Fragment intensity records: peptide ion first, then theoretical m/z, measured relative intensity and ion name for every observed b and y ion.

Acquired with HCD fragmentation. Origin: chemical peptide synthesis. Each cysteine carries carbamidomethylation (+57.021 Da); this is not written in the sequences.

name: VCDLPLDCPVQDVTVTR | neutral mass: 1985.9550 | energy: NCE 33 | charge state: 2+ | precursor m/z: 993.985
175.119: 5 y1, 260.106: 20 b2, 276.167: 10 y2, 375.133: 100 b3,
375.235: 5 y3, 476.283: 12 y4, 488.217: 9 b4, 507.783: 2 y9^2,
575.351: 17 y5, 585.270: 4 b5, 587.798: 3 y10^2, 690.378: 9 y6,
698.354: 1 b6, 750.380: 23 y13^2, 806.922: 2 y14^2, 813.381: 1 b7,
818.437: 10 y7, 917.505: 3 y8, 973.412: 1 b8, 1014.558: 44 y9,
1174.589: 28 y10, 1289.615: 19 y11, 1402.699: 6 y12, 1499.752: 45 y13,
1612.836: 1 y14, 1727.863: 1 y15

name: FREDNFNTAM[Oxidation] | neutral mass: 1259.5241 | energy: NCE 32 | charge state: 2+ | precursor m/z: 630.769
166.053: 100 y1, 237.090: 35 y2, 304.177: 3 b2, 331.648: 1 b5^2,
338.138: 6 y3, 405.182: 2 b6^2, 433.219: 2 b3, 452.181: 1 y4,
462.204: 2 b7^2, 512.728: 9 b8^2, 548.246: 19 b4, 662.289: 22 b5,
809.358: 28 b6, 923.401: 44 b7, 1024.448: 23 b8, 1095.485: 31 b9

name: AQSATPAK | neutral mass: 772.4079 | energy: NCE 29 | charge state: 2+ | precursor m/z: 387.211
147.113: 18 y1, 200.103: 34 b2, 218.150: 7 y2, 287.135: 4 b3,
315.203: 100 y3, 416.250: 15 y4, 487.287: 8 y5, 574.320: 87 y6,
702.378: 2 y7